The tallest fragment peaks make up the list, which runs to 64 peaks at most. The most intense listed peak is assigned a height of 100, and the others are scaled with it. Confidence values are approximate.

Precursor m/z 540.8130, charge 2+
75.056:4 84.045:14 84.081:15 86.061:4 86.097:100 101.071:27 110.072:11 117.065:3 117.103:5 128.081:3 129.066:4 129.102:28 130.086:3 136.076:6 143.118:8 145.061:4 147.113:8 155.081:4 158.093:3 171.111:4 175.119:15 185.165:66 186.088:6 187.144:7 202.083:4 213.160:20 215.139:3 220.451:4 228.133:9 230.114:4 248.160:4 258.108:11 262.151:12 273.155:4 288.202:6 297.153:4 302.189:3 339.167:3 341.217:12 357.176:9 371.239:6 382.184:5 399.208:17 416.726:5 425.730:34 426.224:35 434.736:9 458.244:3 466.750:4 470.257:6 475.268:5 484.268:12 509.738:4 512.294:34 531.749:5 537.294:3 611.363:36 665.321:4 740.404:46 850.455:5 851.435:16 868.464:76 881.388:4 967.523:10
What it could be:
1) IVQEVLHSR [0.99]
Modified residues: none | Chemical formula: C47H81N15O14 | Monoisotopic mass: 1079.6087 Da | Mass error: +2.5 ppm | Matched intensity: 78% | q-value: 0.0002 | From protein: Phospho-2-dehydro-3-deoxyheptonate aldolase (ANACAC_00937, B0MBZ4) | Protein positions: 278-286 | Order not shown by the fragments: none
Peak labels:
86.097  Imm-L/I
868.464  y7
185.165  a2
740.404  y6
611.363  y5
426.224  y7-NH3^2
425.730  y7-H2O^2
512.294  y4
101.071  Imm-Q
213.160  b2
399.208  y3
851.435  y7-NH3
175.119  y1
84.045  Imm-E-H2O
341.217  b3
262.151  y2
484.268  y8^2
110.072  Imm-H
258.108  QE internal
967.523  y8
228.133  VQ internal
357.176  VQE internal
434.736  y7^2
470.257  b4
850.455  y7-H2O
475.268  y8-H2O^2
382.184  y3-NH3
230.114  QE-CO internal
339.167  VQE-H2O internal
158.093  y1-NH3

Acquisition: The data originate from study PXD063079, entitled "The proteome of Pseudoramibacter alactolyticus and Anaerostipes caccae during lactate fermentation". Species listed for the study: Anaerostipes caccae and Pseudoramibacter alactolyticus. Experimental condition: material: cells; time: mid-exponential phase. Digestion of the proteins employed trypsin. Which instrument and fragmentation? Q Exactive and HCD.